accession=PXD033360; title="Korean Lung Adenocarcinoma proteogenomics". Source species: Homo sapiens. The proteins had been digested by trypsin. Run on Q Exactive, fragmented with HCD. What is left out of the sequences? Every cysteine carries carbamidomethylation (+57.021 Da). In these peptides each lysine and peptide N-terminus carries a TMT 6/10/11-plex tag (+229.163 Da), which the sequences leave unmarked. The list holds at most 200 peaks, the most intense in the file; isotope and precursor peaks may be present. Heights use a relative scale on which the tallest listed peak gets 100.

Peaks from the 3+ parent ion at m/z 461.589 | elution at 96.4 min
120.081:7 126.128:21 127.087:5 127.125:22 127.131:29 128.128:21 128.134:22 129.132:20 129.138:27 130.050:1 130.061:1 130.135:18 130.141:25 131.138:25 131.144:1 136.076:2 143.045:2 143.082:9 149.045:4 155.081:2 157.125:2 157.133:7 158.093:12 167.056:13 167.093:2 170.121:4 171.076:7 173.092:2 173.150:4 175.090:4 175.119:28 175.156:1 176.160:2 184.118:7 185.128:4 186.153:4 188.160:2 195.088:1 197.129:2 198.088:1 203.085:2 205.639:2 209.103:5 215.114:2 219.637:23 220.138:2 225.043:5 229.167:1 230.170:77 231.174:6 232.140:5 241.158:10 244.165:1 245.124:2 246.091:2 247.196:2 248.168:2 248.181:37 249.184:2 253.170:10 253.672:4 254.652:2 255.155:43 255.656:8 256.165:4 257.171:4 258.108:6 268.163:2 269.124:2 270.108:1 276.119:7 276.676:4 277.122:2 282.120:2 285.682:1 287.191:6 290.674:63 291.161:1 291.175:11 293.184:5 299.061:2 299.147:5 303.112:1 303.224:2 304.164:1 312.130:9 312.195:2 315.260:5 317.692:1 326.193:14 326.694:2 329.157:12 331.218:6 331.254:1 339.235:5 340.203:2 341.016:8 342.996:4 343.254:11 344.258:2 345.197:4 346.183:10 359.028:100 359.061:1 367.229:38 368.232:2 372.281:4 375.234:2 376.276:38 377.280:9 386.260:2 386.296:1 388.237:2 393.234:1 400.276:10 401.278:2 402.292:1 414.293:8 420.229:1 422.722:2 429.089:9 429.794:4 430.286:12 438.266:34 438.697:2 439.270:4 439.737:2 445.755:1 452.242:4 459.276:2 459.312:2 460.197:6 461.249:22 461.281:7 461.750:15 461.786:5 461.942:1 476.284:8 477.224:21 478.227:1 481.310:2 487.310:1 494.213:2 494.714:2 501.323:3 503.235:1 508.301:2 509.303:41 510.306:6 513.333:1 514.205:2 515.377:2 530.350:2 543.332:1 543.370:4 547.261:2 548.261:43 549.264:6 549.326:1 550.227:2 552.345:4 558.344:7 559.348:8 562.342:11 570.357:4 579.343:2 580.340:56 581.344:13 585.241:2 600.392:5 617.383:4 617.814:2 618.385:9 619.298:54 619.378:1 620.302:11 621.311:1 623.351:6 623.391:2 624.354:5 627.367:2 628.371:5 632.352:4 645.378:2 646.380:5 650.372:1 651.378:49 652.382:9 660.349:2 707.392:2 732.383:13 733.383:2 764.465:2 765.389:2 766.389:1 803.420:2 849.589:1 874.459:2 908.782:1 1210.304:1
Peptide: HAAAALAAMNGR (prob. 0.99)
Chemical formula: C55[13C]4H100N19[15N]O16S
Matched intensity: 60%
Cleavages seen: 11 of 11
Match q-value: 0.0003
From protein: Cytotoxic granule associated RNA binding protein TIA1 (TIA1, P31483)
Location: 58-69
Observed mass: 1381.745 Da
Peak identities: 126.13 (reporter), 127.13 (reporter), 127.13 (reporter), 128.13 (reporter), 128.13 (reporter), 129.13 (reporter), 129.14 (reporter), 130.14 (reporter), 130.14 (reporter), 131.14 (reporter), 131.14 (reporter), 143.08 (int. AA), 157.13 (int. AL-CO), 158.09 (y1-NH3), 175.09 (int. AM-CO), 175.12 (y1), 184.12 (b1 2+), 185.13 (int. AL), 203.09 (int. AM), 215.11 (y2-NH3), 219.64 (b2 2+), 220.14 (b2 2+ iso1), 230.17 (intact tag), 231.17 (intact tag iso1), 232.14 (y2), 246.09 (int. MN), 255.16 (b3 2+), 255.66 (b3 2+ iso1), 256.17 (int. AAL), 290.67 (b4 2+), 291.18 (b4 2+ iso1), 303.11 (int. MNG), 326.19 (b5 2+), 326.69 (b5 2+ iso1), 329.16 (y3-NH3), 339.24 (a1), 346.18 (y3), 367.23 (b1), 368.23 (b1 iso1), 438.27 (b2), 439.27 (b2 iso1), 477.22 (y4), 478.23 (y4 iso1), 481.31 (a3), 509.30 (b3), 510.31 (b3 iso1), 548.26 (y5), 549.26 (y5 iso1), 552.35 (a4), 580.34 (b4), 581.34 (b4 iso1), 619.30 (y6), 620.30 (y6 iso1), 621.31 (y6 iso2), 651.38 (b5), 652.38 (b5 iso1), 732.38 (y7), 733.38 (y7 iso1), 764.47 (b6), 803.42 (y8), 874.46 (y9)